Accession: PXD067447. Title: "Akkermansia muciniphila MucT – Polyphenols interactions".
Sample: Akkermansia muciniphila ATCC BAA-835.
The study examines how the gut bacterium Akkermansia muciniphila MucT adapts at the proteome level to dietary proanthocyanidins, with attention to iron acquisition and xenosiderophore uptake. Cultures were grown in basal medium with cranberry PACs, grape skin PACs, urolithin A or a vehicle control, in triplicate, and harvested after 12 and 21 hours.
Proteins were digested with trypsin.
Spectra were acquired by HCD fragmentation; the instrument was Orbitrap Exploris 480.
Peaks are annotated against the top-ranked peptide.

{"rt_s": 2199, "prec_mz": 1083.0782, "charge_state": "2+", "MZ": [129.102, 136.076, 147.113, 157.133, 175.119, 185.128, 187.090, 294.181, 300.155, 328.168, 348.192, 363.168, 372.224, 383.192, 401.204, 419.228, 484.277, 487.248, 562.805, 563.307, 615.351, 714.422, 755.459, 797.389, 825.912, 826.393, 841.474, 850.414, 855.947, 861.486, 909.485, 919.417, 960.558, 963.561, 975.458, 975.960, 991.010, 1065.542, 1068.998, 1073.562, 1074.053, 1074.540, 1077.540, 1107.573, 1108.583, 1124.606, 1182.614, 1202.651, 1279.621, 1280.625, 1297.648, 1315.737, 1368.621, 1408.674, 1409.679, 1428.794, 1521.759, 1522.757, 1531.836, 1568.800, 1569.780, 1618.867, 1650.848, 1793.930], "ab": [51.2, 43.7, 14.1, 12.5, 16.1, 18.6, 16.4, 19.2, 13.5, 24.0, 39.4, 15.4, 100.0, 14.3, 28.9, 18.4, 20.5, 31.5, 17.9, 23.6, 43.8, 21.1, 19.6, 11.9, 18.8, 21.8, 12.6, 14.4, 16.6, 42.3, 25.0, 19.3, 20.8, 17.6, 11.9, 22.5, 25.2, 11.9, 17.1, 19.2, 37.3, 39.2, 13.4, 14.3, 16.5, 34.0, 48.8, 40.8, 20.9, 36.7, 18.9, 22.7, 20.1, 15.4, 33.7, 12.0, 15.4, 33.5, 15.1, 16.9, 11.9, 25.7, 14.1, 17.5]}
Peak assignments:
147.113,y1
372.224,y4
487.248,y5
615.351,y6
714.422,y7
861.486,y8
960.558,y9
1202.651,y11
1315.737,y12
1531.836,y14
1618.867,y15
909.485,y17^2+
991.010,y18^2+
185.128,b2
348.192,b3
419.228,b4
850.414,b8
1077.540,b10
1793.930,b16
129.102,y1-H2O
157.133,a2
363.168,internal YAQ
136.076,Imm-Y
Candidate sequences: {"ALYAQSCLLNQVFVKDPAGK": "almost certain"}
Modifications: none
Chemical formula: C98H157N25O28S
Error: +3.1 ppm
Matched intensity: 44%
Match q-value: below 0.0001
Taxon: Akkermansia muciniphila
Precursor neutral mass: 2164.142 Da
Order not shown by the fragments: A1-L2, C7-L8, P17-G19
Another precursor seems to contribute: AIDTLKLEGDEATGAQIVYR (2+, m/z 1082.07): y1 175.119, b3 300.155, b4 401.204, y10 1107.573, y12 1279.621, y13 1408.674, y14 1521.759